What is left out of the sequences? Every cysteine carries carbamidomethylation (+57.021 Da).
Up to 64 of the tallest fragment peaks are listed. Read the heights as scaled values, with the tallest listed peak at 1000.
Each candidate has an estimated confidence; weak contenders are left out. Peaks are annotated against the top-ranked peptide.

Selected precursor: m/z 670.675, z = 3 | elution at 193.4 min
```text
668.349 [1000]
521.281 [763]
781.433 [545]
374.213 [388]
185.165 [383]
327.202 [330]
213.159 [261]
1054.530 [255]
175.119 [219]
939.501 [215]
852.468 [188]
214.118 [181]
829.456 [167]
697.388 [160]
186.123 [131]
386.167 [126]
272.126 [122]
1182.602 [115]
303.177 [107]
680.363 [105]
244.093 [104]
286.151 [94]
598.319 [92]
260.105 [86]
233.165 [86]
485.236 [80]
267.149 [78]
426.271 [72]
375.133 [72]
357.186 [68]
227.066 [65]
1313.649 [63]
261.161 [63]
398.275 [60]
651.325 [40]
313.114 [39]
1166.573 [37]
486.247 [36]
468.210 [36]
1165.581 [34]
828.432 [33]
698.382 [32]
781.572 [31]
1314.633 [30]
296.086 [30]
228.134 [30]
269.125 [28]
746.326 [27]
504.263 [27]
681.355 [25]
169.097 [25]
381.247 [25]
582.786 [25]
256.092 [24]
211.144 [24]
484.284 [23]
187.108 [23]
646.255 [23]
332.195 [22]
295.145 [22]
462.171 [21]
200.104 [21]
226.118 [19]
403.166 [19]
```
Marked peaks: y1 = 175.12; a2 = 185.17; internal VN-28 = 186.12; internal AQ = 200.10; b2 = 213.16; internal VN = 214.12; internal LF-28 = 233.17; internal QD = 244.09; internal MQ = 260.11; internal LF = 261.16; internal FF-28 = 267.15; internal VGD = 272.13; y2-17 = 286.15; internal FF = 295.15; y2 = 303.18; b3 = 327.20; internal ALF = 332.20; y3-17 = 357.19; y3 = 374.21; internal MQD = 375.13; internal NVGD = 386.17; a4 = 398.28; internal GDVM = 403.17; b4 = 426.27; y4 = 521.28; y10-18^2+ = 582.79; b6 = 598.32; y5-17 = 651.33; y5 = 668.35; b7-17 = 680.36; b7 = 697.39; y6 = 781.43; b8 = 828.43; y7 = 852.47; y8 = 939.50; y9 = 1054.53
Candidate: IVNVGDVMQDSALFFAQR
ID confidence: 99%
Chemical formula: C89H140N24O27S
Calculated monoisotopic mass: 2009.0040 Da
Share of listed intensity explained: 85%
Backbone bonds with an ion: 15 of 17
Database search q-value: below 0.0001
Species: Pseudomonas aeruginosa
Order not shown by the fragments: I1-V2, G5-D6

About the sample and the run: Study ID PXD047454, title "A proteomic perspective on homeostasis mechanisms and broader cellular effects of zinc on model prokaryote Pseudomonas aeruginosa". Taxonomy: Pseudomonas aeruginosa PAO1. Proteomic study of how zinc availability affects Pseudomonas aeruginosa, comparing cultures grown in M9 minimal medium with or without 14.2 µM added Zn2+. Strain MPAO1 and a cntM knockout unable to make the zinc-complexing metabolite pseudopaline were used, with biological triplicates analysed by both DDA and DIA. The sample: material: cells; medium: M9 minimal medium; time: 16 h (mid-log phase). Proteolysis was carried out with trypsin. MS used: Q Exactive.